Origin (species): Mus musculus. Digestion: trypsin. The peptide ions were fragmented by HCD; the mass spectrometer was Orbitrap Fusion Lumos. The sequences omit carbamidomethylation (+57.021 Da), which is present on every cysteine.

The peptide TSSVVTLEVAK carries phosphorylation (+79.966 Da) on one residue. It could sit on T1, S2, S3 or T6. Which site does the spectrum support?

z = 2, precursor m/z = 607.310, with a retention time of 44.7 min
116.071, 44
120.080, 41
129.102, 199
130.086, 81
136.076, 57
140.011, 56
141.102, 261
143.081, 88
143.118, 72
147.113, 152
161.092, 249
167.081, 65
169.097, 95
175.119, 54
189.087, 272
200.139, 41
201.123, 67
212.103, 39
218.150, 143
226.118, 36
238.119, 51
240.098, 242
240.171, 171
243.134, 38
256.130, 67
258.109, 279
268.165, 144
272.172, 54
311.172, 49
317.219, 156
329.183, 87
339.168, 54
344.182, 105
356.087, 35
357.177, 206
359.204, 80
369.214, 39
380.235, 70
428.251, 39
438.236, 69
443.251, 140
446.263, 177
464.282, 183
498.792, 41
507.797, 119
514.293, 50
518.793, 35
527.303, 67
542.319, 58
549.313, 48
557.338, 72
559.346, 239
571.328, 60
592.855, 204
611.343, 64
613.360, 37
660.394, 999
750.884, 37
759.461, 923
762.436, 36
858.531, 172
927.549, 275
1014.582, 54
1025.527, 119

The modification lies on S3, hence TSS(+79.97)VVTLEVAK. b2 at 189.087 and y9 at 1025.527 can be matched with the modification on S3, but not with it on S2. The assignment to S3 agrees with b2 at 189.087 and y9 at 1025.527, while the assignment to T1 does not. y6 at 660.394, y7 at 759.461 and y8 at 858.531 can be matched with the modification on S3, but not with it on T6.

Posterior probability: 99%
What each peak is: 660.39: y6, 759.46: y7, 258.11: b3-H3PO4, 927.55: y9-H3PO4, 189.09: b2, 161.09: a2, 559.35: y5, 357.18: b4-H3PO4, 129.10: y1-H2O, 464.28: y9-H3PO4²⁺, 446.26: y4, 858.53: y8, 317.22: y3, 147.11: y1, 218.15: y2, 443.25: internal VTLE, 1025.53: y9, 507.80: y10-H3PO4²⁺, 344.18: internal TLE, 130.09: y1-NH3, 380.24: y7²⁺, 201.12: y2-NH3, 542.32: y5-NH3, 1014.58: y10-H3PO4, 200.14: y2-H2O, 428.25: y4-H2O, 243.13: internal LE, 356.09: b3